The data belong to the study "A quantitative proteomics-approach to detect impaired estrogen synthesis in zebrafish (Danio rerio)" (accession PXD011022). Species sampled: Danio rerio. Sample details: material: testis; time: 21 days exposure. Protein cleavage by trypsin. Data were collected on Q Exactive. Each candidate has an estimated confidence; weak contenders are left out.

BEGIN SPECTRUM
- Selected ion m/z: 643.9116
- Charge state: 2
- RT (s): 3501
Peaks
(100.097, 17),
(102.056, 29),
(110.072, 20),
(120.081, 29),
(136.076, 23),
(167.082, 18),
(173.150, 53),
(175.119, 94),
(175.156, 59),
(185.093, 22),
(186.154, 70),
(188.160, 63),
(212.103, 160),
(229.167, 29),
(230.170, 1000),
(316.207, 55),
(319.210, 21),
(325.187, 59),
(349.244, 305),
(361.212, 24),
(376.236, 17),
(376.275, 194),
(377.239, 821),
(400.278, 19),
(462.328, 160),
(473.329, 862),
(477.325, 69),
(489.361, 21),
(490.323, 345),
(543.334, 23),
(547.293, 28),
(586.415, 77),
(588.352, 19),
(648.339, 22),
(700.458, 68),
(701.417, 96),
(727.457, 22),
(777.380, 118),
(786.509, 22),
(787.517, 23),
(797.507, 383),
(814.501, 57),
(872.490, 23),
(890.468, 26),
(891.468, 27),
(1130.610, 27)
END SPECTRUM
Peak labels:
- y1 +K[TMT6plex], 376.275
- y2 +P, 473.329
- y3 +L, 586.415
- y4 +N, 700.458
- y5 +P, 797.507
- b1 +[TMT6plex]-F, 377.239
- b2 +I, 490.323
- b4 +PN, 701.417
- b5 +L, 814.501
- a1, 349.244
- a2, 462.328
- a5, 786.509
- internal PN, 212.103
- internal IPN, 325.187
- imm F, 120.081
- whole tag, 230.170
Best match: [TMT6plex]-FIPNLPK[TMT6plex] (prob. 0.99)
Molecular formula: C57[13C]8H105N11[15N]2O13; Error: -6.0 ppm; Matched intensity: 81%; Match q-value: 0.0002; From protein: Dipeptidyl peptidase 3 (dpp3, Q6DI20); Species: Danio rerio; Measured neutral mass: 1285.809 Da; Residues the ladder does not order: none